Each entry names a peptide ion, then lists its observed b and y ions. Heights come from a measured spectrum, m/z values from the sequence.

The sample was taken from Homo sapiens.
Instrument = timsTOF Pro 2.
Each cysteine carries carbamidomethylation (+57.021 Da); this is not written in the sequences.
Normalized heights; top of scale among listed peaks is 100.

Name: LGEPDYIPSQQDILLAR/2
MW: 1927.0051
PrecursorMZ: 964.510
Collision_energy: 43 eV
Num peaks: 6
397.208 47 b4
472.324 73 y4
675.298 67 b6
788.383 100 b7
1140.637 26 y10
1253.721 46 y11

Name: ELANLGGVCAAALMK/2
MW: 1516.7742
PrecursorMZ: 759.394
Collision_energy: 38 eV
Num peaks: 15
278.153 46 y2
314.171 60 b3
428.214 54 b4
533.312 50 y5
541.298 46 b5
598.320 68 b6
604.349 52 y6
764.379 79 y7
863.448 40 y8
920.469 100 y9
977.491 53 y10
1090.575 28 y11
1127.551 56 b12
1204.618 79 y12
1275.655 59 y13

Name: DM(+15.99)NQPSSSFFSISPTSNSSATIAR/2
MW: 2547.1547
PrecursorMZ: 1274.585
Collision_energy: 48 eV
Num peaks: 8
460.288 100 y4
505.171 16 b4
618.357 54 y6
705.389 28 y7
819.432 72 y8
906.464 77 y9
1191.596 60 y12
1391.713 82 y14

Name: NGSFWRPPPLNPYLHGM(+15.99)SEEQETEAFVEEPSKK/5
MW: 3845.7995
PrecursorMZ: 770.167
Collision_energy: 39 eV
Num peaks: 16
259.104 85 b3
459.293 73 y4
471.733 73 b8²⁺
482.261 100 y8²⁺
588.335 66 y5
592.251 75 b5
717.378 80 y6
748.353 47 b6
816.446 46 y7
825.896 80 y14²⁺
963.515 48 y8
1034.552 37 y9
1099.018 41 b19²⁺
1152.595 28 b10
1163.594 9 y10
1264.642 36 y11

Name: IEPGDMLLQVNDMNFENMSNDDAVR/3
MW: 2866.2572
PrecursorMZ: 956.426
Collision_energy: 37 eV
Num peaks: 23
345.224 44 y3
512.235 43 b5
575.278 58 y5
575.743 36 y10²⁺
643.276 32 b6
649.278 31 y11²⁺
689.321 38 y6
756.360 40 b7
776.353 40 y7
829.333 39 y14²⁺
869.444 100 b8
886.354 53 y15²⁺
907.394 11 y8
935.888 38 y16²⁺
997.502 3 b9
999.918 24 y17²⁺
1021.437 50 y9
1096.571 36 b10
1210.614 42 b11
1297.546 34 y11
1313.073 70 y23²⁺
1325.641 25 b12
1411.591 39 y12

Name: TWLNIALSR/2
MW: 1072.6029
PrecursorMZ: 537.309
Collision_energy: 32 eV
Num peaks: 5
288.134 65 b2
446.272 54 y4
559.356 29 y5
673.399 47 y6
786.483 100 y7

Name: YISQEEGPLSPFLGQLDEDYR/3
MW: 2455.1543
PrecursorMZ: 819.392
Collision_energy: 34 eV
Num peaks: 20
405.685 25 y6²⁺
453.209 55 y3
554.767 71 y9²⁺
582.252 46 y4
621.288 47 b5
676.828 60 y11²⁺
697.279 100 y5
750.330 23 b6
776.886 61 y13²⁺
807.352 23 b7
810.363 63 y6
825.412 49 y14²⁺
853.923 51 y15²⁺
918.444 74 y16²⁺
938.421 41 y7
995.443 43 y8
1017.489 25 b9
1104.521 52 b10
1108.527 44 y9
1348.642 39 b12

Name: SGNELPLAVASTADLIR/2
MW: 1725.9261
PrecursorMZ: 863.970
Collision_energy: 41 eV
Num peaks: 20
259.104 37 b3
388.146 60 b4
401.287 40 y3
501.230 100 b5
516.314 36 y4
598.283 18 b6
688.399 30 y6
711.367 28 b7
775.431 31 y7
782.404 18 b8
846.468 39 y8
881.473 24 b9
945.536 34 y9
1016.573 45 y10
1039.542 17 b11
1129.658 22 y11
1140.589 19 b12
1226.710 21 y12
1339.794 25 y13
1439.738 24 b15

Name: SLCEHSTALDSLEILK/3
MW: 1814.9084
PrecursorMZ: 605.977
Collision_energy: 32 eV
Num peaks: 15
373.281 100 y3
408.171 11 b7²⁺
500.232 85 b9²⁺
502.324 87 y4
615.408 54 y5
663.867 59 y12²⁺
702.440 43 y6
714.288 58 b6
808.403 12 y14²⁺
815.335 53 b7
817.467 32 y7
886.372 68 b8
930.551 34 y8
1102.635 80 y10
1189.667 15 y11

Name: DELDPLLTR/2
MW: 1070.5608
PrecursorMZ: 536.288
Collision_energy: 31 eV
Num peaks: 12
245.077 24 b2
358.161 23 b3
389.251 21 y3
473.188 27 b4
502.335 15 y4
570.241 31 b5
599.388 100 y5
683.325 16 b6
714.414 32 y6
796.409 20 b7
827.499 19 y7
897.456 12 b8

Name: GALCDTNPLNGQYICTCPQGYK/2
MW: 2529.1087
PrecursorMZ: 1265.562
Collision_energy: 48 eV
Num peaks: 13
367.198 59 y3
495.256 43 y4
592.309 80 y5
732.298 50 b7
752.340 100 y6
829.351 46 b8
853.387 6 y7
942.435 36 b9
1013.418 43 y8
1056.478 35 b10
1126.502 34 y9
1474.645 41 y12
1517.705 10 b14

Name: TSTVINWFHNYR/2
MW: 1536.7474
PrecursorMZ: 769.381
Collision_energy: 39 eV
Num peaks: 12
290.135 40 b3
338.182 34 y2
389.203 100 b4
452.225 50 y3
589.284 57 y4
736.353 25 y5
802.409 27 b7
922.432 23 y6
1036.475 13 y7
1086.537 25 b9
1149.559 60 y8
1248.627 29 y9

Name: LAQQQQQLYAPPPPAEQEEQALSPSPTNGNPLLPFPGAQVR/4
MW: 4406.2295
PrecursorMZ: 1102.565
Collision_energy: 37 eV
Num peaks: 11
569.304 58 b5
597.853 100 y11²⁺
627.357 64 y6
697.363 43 b6
774.426 31 y7
871.478 78 y8
938.505 55 b8
984.562 20 y9
1101.569 28 b9
1172.606 45 b10
1194.699 22 y11

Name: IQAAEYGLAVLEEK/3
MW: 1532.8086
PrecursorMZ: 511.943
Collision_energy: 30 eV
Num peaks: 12
276.155 83 y2
344.697 41 y6²⁺
384.224 100 b4
405.198 93 y3
513.267 60 b5
518.282 76 y4
617.350 80 y5
688.388 80 y6
733.352 97 b7
801.472 72 y7
858.493 44 y8
1016.541 56 b10